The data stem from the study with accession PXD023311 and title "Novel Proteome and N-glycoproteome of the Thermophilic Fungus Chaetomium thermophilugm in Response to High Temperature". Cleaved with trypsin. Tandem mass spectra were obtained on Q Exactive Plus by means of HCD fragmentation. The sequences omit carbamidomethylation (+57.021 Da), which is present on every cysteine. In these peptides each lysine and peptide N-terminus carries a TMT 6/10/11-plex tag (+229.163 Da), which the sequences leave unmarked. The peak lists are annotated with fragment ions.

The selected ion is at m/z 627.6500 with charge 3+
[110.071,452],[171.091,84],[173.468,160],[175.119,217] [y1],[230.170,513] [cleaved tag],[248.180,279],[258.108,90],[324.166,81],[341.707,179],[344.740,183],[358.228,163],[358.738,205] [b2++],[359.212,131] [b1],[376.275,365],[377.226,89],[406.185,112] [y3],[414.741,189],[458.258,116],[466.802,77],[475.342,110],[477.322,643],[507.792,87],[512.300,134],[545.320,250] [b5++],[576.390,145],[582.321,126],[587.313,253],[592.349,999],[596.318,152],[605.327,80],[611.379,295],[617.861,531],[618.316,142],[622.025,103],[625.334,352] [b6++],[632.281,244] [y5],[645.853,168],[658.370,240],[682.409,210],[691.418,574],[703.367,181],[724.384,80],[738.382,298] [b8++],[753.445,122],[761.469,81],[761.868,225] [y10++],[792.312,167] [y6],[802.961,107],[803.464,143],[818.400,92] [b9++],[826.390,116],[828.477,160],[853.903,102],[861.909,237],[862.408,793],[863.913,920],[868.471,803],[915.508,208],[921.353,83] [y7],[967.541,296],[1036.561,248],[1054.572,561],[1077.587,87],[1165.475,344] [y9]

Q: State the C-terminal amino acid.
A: R = arginine.

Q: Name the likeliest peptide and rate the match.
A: EKPFECPECAR
ID confidence: 99%

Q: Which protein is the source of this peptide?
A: Zinc finger domain-containing protein (CTHT_0071740, G0SFQ6, Chaetomium thermophilum), residues 89 to 99.

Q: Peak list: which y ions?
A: y1, y3, y5, y6, y7, y9 and y10.

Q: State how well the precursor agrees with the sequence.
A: The m/z should be 627.6515 in theory, so the error is -2.4 ppm.

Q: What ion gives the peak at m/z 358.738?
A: The signal at m/z 358.738 is annotated b2++: the first 2 residues (EK), charge 2+.